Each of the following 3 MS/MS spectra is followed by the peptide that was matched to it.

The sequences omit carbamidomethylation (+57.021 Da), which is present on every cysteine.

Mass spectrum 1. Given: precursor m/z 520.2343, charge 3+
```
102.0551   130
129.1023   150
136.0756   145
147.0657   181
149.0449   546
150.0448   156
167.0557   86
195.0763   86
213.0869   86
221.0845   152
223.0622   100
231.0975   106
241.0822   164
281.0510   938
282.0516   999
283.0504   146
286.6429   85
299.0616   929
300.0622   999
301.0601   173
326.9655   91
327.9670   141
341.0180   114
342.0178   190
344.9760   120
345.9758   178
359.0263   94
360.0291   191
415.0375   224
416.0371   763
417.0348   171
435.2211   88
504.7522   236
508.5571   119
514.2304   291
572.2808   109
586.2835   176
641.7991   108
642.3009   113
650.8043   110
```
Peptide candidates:
1. EEEYGKNHHNSSK (very likely, 90%)
Monoisotopic mass: 1557.6808 Da
Precursor mass error: +0.2 ppm
Residues the ladder does not order: G5-H8, N10-K13
Ions assigned: {"a1+": 102.0551, "y1-H2O+": 129.1023, "imm Y": 136.0756, "a2+": 231.0975, "b2-H2O+": 241.0822, "y5++": 286.6429, "y4+": 435.2211, "y9++": 504.7522, "precursor-H2O+++": 514.2304, "y5+": 572.2808, "y10++": 586.2835, "y11-H2O++": 641.7991, "y11-H2O++ iso1": 642.3009, "y11++": 650.8043}

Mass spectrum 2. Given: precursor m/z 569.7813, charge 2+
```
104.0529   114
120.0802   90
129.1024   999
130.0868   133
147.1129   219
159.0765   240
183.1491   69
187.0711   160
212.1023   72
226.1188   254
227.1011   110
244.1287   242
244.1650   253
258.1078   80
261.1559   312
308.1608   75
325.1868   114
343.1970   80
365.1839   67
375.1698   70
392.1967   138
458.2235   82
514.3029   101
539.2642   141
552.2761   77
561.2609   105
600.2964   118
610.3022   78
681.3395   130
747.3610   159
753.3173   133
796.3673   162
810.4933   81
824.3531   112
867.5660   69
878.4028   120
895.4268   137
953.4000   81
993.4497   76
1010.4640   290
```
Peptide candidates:
1. KDVDAAFMNK (near certain, 99%)
Monoisotopic mass: 1137.5488 Da
Precursor mass error: -0.7 ppm
Residues the ladder does not order: none
Ions assigned: {"imm M": 104.0529, "imm F": 120.0802, "y1-H2O+": 129.1024, "y1-NH3+": 130.0868, "y1+": 147.1129, "internal-DA-CO": 159.0765, "internal-DA": 187.0711, "b2-H2O+": 226.1188, "b2-NH3+": 227.1011, "b2+": 244.1287, "internal-DAA": 258.1078, "y2+": 261.1559, "b3-H2O+": 325.1868, "b3+": 343.1970, "b7-H2O++": 365.1839, "y3-NH3+": 375.1698, "y3+": 392.1967, "b4+": 458.2235, "y4+": 539.2642, "precursor-NH3++": 561.2609, "b6+": 600.2964, "y5+": 610.3022, "y6+": 681.3395, "b7+": 747.3610, "y7+": 796.3673, "b8+": 878.4028, "y8+": 895.4268, "y9+": 1010.4640}

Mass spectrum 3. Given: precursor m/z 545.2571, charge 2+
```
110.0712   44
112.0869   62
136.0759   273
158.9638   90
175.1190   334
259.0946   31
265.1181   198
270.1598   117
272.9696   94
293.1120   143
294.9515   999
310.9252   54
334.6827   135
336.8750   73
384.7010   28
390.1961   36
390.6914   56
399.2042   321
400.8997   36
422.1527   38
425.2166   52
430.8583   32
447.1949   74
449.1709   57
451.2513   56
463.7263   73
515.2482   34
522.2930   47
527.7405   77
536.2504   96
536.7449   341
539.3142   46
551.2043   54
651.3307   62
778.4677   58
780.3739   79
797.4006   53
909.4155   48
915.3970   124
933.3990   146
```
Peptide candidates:
1. YEEEAHRR (very likely, 95%)
Monoisotopic mass: 1088.4999 Da
Precursor mass error: -0.3 ppm
Residues the ladder does not order: A5-R7
Ions assigned: {"imm H": 110.0712, "imm R-NH3": 112.0869, "imm Y": 136.0759, "y1+": 175.1190, "internal-EE": 259.0946, "a2+": 265.1181, "y4++": 270.1598, "b2+": 293.1120, "y5++": 334.6827, "y6-H2O++": 390.1961, "y6-NH3++": 390.6914, "y6++": 399.2042, "b3+": 422.1527, "y3-NH3+": 451.2513, "y7++": 463.7263, "y4-NH3+": 522.2930, "precursor-H2O++": 536.2504, "precursor-NH3++": 536.7449, "y4+": 539.3142, "b4+": 551.2043, "y5-NH3+": 651.3307, "y6-NH3+": 780.3739, "y6+": 797.4006, "y7-NH3+": 909.4155, "b7+": 915.3970}

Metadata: enzyme=trypsin. Spectrometer: Orbitrap Fusion Lumos.